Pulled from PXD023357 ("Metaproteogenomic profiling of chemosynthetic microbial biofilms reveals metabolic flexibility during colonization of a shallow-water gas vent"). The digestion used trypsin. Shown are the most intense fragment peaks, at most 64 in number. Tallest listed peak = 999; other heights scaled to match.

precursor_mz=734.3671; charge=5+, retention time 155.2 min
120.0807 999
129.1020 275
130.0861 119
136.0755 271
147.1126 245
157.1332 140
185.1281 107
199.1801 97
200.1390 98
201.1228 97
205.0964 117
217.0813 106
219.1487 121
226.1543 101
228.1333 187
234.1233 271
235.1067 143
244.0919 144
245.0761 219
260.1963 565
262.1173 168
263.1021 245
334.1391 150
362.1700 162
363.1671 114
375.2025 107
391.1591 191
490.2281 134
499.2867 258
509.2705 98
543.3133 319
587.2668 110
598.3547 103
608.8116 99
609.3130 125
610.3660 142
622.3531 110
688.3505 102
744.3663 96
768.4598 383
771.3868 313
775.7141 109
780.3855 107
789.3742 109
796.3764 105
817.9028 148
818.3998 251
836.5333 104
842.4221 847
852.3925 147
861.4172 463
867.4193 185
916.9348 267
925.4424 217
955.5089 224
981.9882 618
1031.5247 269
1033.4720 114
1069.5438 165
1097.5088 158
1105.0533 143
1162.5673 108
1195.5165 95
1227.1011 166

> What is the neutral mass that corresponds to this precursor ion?
By the relation M = (m/z − 1.00728) × 5, M is 3666.799 Da.

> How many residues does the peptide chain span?
Residue count: 33.

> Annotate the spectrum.
120.0807 (F immonium); 129.1020 (y1-H2O); 130.0861 (y1-NH3); 136.0755 (Y immonium); 147.1126 (y1); 157.1332 (internal-LA-CO); 185.1281 (internal-LA); 200.1390 (internal-LN-CO); 205.0964 (internal-FG); 217.0813 (a2); 226.1543 (internal-PK); 228.1333 (internal-LN); 234.1233 (internal-NF-CO); 235.1067 (internal-SF); 244.0919 (internal-GAD); 245.0761 (b2); 260.1963 (y2); 262.1173 (internal-NF); 263.1021 (internal-DF); 334.1391 (internal-ADF); 362.1700 (internal-DFV); 363.1671 (internal-QSF); 375.2025 (internal-LNF); 391.1591 (internal-FGAD); 509.2705 (internal-PKPAD); 543.3133 (y5); 587.2668 (b5); 608.8116 (b11^2+); 609.3130 (b11^2+ isotope); 622.3531 (internal-PKPADI); 744.3663 (y13^2+); 768.4598 (y7); 771.3868 (b7); 817.9028 (y14^2+); 818.3998 (y14^2+ isotope); 842.4221 (b8); 861.4172 (y15^2+); 916.9348 (y16-NH3^2+); 925.4424 (y16^2+); 955.5089 (b9); 981.9882 (y17^2+); 1031.5247 (y18^2+); 1069.5438 (b10); 1105.0533 (y19^2+); 1162.5673 (y20^2+)

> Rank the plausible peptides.
DEVKDLAALNFGADFVLQSFC[Carbamidomethyl]HTSAYPKPADIK
P(correct): 0.99

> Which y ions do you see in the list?
y1, y2, y5, y7, y13, y14, y15, y16, y17, y18, y19 and y20.

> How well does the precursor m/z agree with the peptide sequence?
Taking 734.3678 as the calculated m/z, the error equals -1.0 ppm.

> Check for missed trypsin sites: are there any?
Missed cleavages: 1; C-terminal to K4.

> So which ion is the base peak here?
The signal at m/z 120.0807 is annotated F immonium: the immonium ion of phenylalanine.